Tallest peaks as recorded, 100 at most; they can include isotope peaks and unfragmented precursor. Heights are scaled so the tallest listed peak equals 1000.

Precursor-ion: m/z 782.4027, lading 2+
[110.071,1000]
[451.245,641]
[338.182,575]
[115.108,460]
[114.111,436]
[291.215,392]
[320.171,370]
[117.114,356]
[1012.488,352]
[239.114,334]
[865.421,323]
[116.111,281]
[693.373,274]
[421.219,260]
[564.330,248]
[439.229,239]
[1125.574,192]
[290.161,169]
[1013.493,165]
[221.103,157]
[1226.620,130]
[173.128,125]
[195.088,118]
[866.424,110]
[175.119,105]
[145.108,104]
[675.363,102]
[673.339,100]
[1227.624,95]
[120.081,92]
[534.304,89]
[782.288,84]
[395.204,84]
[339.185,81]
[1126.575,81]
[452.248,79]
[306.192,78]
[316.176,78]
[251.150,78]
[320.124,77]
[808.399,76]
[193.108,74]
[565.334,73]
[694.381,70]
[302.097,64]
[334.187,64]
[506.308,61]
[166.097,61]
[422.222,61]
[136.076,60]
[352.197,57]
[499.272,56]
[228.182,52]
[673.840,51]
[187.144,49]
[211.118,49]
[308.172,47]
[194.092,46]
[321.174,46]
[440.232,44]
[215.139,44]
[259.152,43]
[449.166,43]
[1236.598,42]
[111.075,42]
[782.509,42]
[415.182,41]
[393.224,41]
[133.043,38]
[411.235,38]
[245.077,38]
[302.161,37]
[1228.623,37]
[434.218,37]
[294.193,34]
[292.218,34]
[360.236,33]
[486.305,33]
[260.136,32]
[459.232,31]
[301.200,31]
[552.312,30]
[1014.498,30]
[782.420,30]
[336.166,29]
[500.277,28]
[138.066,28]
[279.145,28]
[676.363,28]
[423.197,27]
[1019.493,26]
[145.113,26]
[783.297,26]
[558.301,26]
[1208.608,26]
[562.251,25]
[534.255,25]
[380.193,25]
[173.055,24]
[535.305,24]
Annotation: {"291.215": "y1 +K[+144.1021]", "451.245": "y2 +C[+57.0215]", "564.330": "y3 +L", "693.373": "y4 +E", "808.399": "y5 +D", "865.421": "y6 +G", "1012.488": "y7 +F", "1125.574": "y8 +L", "1226.620": "y9 +T", "338.182": "b3 +SLH", "439.229": "b4 +T", "552.312": "b5 +L", "434.218": "y2-NH3", "675.363": "y4-H2O", "1208.608": "y9-H2O", "673.339": "y10-H2O²⁺", "320.171": "b3-H2O", "421.219": "b4-H2O", "534.304": "b5-H2O", "173.128": "a2", "411.235": "a4", "173.055": "GD internal", "187.144": "TL-CO internal", "211.118": "HT-CO internal", "215.139": "TL internal", "221.103": "HT-H2O internal", "239.114": "HT internal", "245.077": "DE internal", "251.150": "LH internal", "302.097": "GDE internal", "320.124": "FGD internal", "334.187": "LHT-H2O internal", "352.197": "LHT internal", "415.182": "GDEL internal", "449.166": "FGDE internal", "110.071": "Imm-H", "120.081": "Imm-F", "133.043": "Imm-C(cam)", "145.108": "whole tag", "114.111": "tag reporter", "115.108": "tag reporter", "116.111": "tag reporter", "117.114": "tag reporter", "111.075": "Imm-H M+1", "292.218": "y1 M+1", "321.174": "b3-H2O M+1", "339.185": "b3 M+1", "422.222": "b4-H2O M+1", "440.232": "b4 M+1", "452.248": "y2 M+1", "535.305": "b5-H2O M+1", "565.334": "y3 M+1", "673.840": "y10-H2O²⁺ M+1", "676.363": "y4-H2O M+1", "694.381": "y4 M+1", "866.424": "y6 M+1", "1013.493": "y7 M+1", "1014.498": "y7 M+2", "1126.575": "y8 M+1", "1227.624": "y9 M+1", "1228.623": "y9 M+2"}
Top candidate: SLHTLFGDELC[+57.0215]K[+144.1021], 99%
Monoisotopic mass: 1562.7885 Da | Share of listed intensity explained: 83% | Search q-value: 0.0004 | Protein's organism: Bos taurus | Precursor neutral mass: 1562.791 Da | Residues the ladder does not order: S1-H3

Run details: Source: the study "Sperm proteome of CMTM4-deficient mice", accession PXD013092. This one is from Mus musculus. Sample details: material: sperm; itraq mix: Cmtm4 knockout and wild type. The protease used was trypsin. Acquired on Q Exactive.